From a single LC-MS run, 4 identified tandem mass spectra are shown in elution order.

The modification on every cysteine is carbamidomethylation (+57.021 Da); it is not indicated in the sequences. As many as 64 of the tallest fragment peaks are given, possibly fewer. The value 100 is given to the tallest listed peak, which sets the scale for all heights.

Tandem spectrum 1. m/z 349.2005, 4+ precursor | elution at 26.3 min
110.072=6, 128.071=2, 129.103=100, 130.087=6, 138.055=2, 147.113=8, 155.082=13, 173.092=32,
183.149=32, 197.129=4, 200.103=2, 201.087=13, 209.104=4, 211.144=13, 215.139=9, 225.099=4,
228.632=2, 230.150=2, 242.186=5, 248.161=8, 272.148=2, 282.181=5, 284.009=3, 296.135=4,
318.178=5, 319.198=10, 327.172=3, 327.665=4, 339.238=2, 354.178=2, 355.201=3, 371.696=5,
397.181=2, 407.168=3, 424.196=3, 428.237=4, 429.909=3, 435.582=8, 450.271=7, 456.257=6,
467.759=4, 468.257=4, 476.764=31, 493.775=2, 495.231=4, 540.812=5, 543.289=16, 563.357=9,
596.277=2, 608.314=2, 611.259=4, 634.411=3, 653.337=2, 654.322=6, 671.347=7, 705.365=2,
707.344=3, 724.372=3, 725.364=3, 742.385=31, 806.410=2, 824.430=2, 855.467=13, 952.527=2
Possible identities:
1) AEIKPLAQSHATK, 99%
Matched intensity: 82%
Protein match: Myoglobin (MB, P02144)
Organism: Homo sapiens
Measured neutral mass: 1392.773 Da
Order taken from the database: A1-E2
Fragment assignments: imm. H (110.072); y1-H2O+ (129.103); y1-NH3+ (130.087); y1+ (147.113); a2+ (173.092); int PL-CO (183.149); int AQ (200.103); b2+ (201.087); int HA (209.104); int PL (211.144); int SH (225.099); y4++ (228.632); y2-H2O+ (230.150); int IK (242.186); y2+ (248.161); y5++ (272.148); int PLA (282.181); int SHA (296.135); y9+++ (318.178); y3+ (319.198); y6-H2O++ (327.172); y6-NH3++ (327.665); int IKP (339.238); y7++ (371.696); int SHAT (397.181); int AQSH (424.196); y8++ (428.237); y4+ (456.257); y9-H2O++ (467.759); y9-H2O++ isotope (468.257); y9++ (476.764); y10++ (540.812); y5+ (543.289); y6-H2O+ (653.337); y6-NH3+ (654.322); y6+ (671.347); y7-H2O+ (724.372); y7-NH3+ (725.364); y7+ (742.385); y8+ (855.467); y9+ (952.527)

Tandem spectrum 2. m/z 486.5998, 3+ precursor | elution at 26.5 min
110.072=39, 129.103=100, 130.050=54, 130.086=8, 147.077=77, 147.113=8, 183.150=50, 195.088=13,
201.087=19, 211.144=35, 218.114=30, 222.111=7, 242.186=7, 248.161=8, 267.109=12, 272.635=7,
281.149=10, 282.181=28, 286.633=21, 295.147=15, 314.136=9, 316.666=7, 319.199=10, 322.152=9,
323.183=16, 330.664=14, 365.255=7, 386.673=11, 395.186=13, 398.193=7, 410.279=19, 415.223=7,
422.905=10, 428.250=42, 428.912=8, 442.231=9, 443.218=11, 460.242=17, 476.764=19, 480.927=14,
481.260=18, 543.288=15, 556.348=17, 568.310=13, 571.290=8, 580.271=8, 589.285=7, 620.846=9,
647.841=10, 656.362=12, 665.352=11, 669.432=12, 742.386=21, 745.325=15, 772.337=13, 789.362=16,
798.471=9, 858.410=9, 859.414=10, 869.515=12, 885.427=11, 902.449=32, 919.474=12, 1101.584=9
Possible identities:
1) KGHHEAEIKPLAQ, 99%
Matched intensity: 69%
Protein match: Myoglobin (MB, P02144)
Organism: Homo sapiens
Measured neutral mass: 1456.778 Da
Order taken from the database: G2-H3, P10-L11
Fragment assignments: imm. H (110.072); y1-NH3+ (130.050); y1+ (147.077); int PL-CO (183.150); int GH (195.088); y2-NH3+ (201.087); int PL (211.144); y2+ (218.114); b4-NH3++ (222.111); int IK (242.186); int HE (267.109); int PLA (282.181); b5-NH3++ (286.633); b5++ (295.147); b6-NH3++ (322.152); b3+ (323.183); b6++ (330.664); b7-NH3++ (386.673); b7++ (395.186); int KPLA (410.279); y4+ (428.250); b4-H2O+ (442.231); b4-NH3+ (443.218); b4+ (460.242); precursor-NH3+++ (480.927); precursor-NH3+++ isotope (481.260); y5+ (556.348); y10++ (568.310); b5+ (589.285); b11++ (620.846); b12++ (656.362); y12++ (665.352); y6+ (669.432); b7-NH3+ (772.337); b7+ (789.362); y7+ (798.471); y8+ (869.515); b8-NH3+ (885.427); b8+ (902.449)

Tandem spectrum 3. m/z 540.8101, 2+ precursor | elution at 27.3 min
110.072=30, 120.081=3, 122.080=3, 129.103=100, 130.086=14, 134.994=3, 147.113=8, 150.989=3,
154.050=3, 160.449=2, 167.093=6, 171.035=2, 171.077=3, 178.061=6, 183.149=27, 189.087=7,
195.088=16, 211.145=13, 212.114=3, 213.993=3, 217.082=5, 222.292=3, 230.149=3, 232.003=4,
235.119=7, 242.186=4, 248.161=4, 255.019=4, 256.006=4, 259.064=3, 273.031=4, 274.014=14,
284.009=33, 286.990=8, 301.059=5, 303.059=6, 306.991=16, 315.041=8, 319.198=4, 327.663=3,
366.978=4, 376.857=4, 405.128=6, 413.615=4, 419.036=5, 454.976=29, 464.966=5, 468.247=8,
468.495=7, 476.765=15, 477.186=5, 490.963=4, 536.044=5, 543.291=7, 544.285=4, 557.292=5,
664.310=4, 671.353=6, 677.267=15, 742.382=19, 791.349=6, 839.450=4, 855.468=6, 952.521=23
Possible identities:
1) KPLAQSHATK, 99%
Matched intensity: 42%
Protein match: Myoglobin (MB, P02144)
Organism: Homo sapiens
Measured neutral mass: 1079.606 Da
Order taken from the database: S6-H7
Fragment assignments: imm. H (110.072); y1-H2O+ (129.103); y1-NH3+ (130.086); y1+ (147.113); y2-H2O+ (230.149); y2+ (248.161); y3+ (319.198); y6-NH3++ (327.663); y9-NH3++ (468.247); y9++ (476.765); y5+ (543.291); y6+ (671.353); y7+ (742.382); y8+ (855.468); y9+ (952.521)

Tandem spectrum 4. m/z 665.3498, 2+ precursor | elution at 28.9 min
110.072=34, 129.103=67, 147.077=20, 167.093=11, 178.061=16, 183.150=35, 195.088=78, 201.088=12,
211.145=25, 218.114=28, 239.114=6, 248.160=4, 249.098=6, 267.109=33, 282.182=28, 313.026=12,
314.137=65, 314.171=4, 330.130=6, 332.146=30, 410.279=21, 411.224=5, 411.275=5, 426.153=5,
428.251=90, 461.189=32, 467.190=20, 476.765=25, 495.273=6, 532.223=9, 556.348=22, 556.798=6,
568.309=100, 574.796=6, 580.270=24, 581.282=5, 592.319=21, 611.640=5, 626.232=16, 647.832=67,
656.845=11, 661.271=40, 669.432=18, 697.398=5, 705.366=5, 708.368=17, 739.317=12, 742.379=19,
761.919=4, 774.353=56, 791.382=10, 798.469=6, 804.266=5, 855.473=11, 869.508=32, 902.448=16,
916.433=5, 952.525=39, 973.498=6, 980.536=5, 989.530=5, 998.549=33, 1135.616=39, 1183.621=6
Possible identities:
1) GHHEAEIKPLAQ, 99%
Matched intensity: 71%
Protein match: Myoglobin (MB, P02144)
Organism: Homo sapiens
Measured neutral mass: 1328.685 Da
Order taken from the database: G1-H2, P9-L10
Fragment assignments: imm. H (110.072); y1+ (147.077); a2+ (167.093); int PL-CO (183.150); b2+ (195.088); y2-NH3+ (201.088); int PL (211.145); y2+ (218.114); int HE-CO (239.114); int HE-H2O (249.098); int HE (267.109); int PLA (282.182); b3-H2O+ (314.137); y3-NH3+ (314.171); int EAE (330.130); b3+ (332.146); int KPLA (410.279); y4-NH3+ (411.224); y4+ (428.251); b4+ (461.189); int HEAE (467.190); b5+ (532.223); y5+ (556.348); b10++ (556.798); y10++ (568.309); b11++ (592.319); b6+ (661.271); y6+ (669.432); b7+ (774.353); y7+ (798.469); y8+ (869.508); b8+ (902.448); y9-H2O+ (980.536); y9+ (998.549); y10+ (1135.616); b11+ (1183.621)

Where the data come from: Sample organism: Homo sapiens. Ion dissociation was performed by HCD.